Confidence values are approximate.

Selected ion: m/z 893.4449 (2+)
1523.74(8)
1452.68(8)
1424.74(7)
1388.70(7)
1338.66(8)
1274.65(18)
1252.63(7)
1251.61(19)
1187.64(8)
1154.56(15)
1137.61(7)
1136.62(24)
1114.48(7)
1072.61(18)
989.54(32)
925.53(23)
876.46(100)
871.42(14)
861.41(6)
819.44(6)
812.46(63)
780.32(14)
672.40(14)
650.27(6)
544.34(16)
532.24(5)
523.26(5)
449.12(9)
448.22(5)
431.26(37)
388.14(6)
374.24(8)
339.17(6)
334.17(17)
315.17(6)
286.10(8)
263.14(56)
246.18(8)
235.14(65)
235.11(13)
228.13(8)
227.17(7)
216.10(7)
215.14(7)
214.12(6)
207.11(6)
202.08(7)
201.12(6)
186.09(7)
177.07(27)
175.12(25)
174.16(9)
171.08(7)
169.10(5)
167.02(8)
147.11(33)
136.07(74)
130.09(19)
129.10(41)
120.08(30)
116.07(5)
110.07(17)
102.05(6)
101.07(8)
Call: VYANSDFIGM[Oxidation]QLGGAVK (0.99)
Formula: C79H124N20O25S | Precursor mass error: -0.8 ppm | Explained intensity: 71% | Bonds covered: 13 of 16 | Source protein: Glycerol-3-phosphate dehydrogenase [NAD(P)+] (gpsA, Q9KNT0) | Protein positions: 187-203 | Species: Vibrio cholerae | Order not shown by the fragments: V1-Y2, S5-D6, G14-A15
Explained peaks: imm. Q = 101.07, imm. F = 120.08, y1-H2O = 129.10, y1-NH3 = 130.09, imm. Y = 136.07, y1 = 147.11, AN internal = 186.09, NS internal = 202.08, YA-CO internal = 207.11, LGG internal = 228.13, YA internal = 235.11, a2 = 235.14, y2 = 246.18, b2 = 263.14, b3 = 334.17, y4 = 374.24, ANSD internal = 388.14, y5 = 431.26, b4 = 448.22, y6 = 544.34, b6 = 650.27, y7 = 672.40, b7-NH3 = 780.32, y9-CH4SO = 812.46, y8 = 819.44, y9 = 876.46, y10 = 989.54, y11-CH4SO = 1072.61, b10 = 1114.48, y11 = 1136.62, y12-CH4SO = 1187.64, y13 = 1338.66, y15 = 1523.74

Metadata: The sample analysed here came from Vibrio cholerae O1 biovar El Tor str. N16961. Recorded for this sample: material: cell lysate immunoprecipitate; genotype: wild type with SPA-tagged vcdP over-expression plasmid; treatment: anti-FLAG pull-down; medium: LB; time: mid-log phase. The proteins were cleaved with trypsin. The peptide ions were fragmented by HCD; the mass spectrometer was Q Exactive Plus.